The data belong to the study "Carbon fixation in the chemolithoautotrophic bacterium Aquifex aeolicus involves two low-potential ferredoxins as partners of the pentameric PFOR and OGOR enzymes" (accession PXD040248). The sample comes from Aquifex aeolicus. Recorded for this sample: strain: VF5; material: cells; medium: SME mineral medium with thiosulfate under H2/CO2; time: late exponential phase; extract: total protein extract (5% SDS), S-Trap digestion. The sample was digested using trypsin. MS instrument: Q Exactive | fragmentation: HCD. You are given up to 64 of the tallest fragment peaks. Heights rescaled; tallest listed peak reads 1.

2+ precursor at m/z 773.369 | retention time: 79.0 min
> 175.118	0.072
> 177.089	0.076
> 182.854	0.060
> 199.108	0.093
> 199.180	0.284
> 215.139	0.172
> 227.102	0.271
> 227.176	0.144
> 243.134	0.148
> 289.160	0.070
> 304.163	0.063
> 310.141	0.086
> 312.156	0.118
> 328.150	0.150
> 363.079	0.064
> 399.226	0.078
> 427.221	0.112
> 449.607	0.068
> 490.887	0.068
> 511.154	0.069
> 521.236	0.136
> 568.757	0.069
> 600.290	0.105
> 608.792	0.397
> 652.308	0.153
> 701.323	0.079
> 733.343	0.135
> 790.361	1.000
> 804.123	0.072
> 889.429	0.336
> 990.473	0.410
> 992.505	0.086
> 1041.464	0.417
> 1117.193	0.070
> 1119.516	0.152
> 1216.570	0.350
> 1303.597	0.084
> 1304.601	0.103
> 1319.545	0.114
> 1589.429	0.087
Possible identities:
  ELSPETVGGNC(cam)LNR (confidence 0.99)
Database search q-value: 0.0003; Source protein: Dihydrolipoyl dehydrogenase (lpdA, O66945); Protein positions: 32-45; Termini: one end was not made by the enzyme
Peak identities:
- y1, 175.118
- int(PE-CO), 199.108
- a2, 215.139
- int(PE), 227.102
- b2, 243.134
- y2, 289.160
- int(PET-H2O), 310.141
- b3-H2O, 312.156
- int(PET), 328.150
- a4, 399.226
- b4, 427.221
- y11^2, 608.792
- y12^2, 652.308
- y6, 733.343
- y7, 790.361
- y8, 889.429
- y9, 990.473
- y10, 1119.516
- y11, 1216.570
- y12, 1303.597
- y12 iso1, 1304.601